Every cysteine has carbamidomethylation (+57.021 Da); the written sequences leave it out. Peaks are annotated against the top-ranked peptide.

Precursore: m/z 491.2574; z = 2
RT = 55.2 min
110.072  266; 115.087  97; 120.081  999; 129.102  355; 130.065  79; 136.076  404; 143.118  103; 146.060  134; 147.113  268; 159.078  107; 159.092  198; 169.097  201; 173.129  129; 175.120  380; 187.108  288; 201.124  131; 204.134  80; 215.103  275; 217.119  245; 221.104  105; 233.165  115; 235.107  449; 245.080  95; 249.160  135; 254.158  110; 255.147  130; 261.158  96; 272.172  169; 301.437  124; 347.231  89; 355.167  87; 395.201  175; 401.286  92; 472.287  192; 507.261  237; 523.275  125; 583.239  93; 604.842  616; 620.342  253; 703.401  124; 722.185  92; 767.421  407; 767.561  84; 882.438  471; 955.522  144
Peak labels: y1 at 147.11 | y3 at 347.23 | y4 at 507.26 | y5 at 620.34 | y6 at 767.42 | y7 at 882.44 | b2 at 215.10 | y1-H2O at 129.10 | a2 at 187.11 | Imm-F at 120.08
Candidates:
  VDFLCSIK | 99%
Modifications: only the fixed ones | Bond coverage: 6 of 7 | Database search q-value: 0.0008 | Source protein: Solute carrier family 13 (Sodium-dependent dicarboxylate transporter), member 2 (slc13a2, Q6P3L2) | Residues: 400-407 | Taxon: Danio rerio

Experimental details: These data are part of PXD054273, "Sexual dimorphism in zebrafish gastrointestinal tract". The sample was prepared from Danio rerio. Sample conditions: material: gastrointestinal tract. The protease here was trypsin. How were the spectra acquired? On Q Exactive HF, using HCD.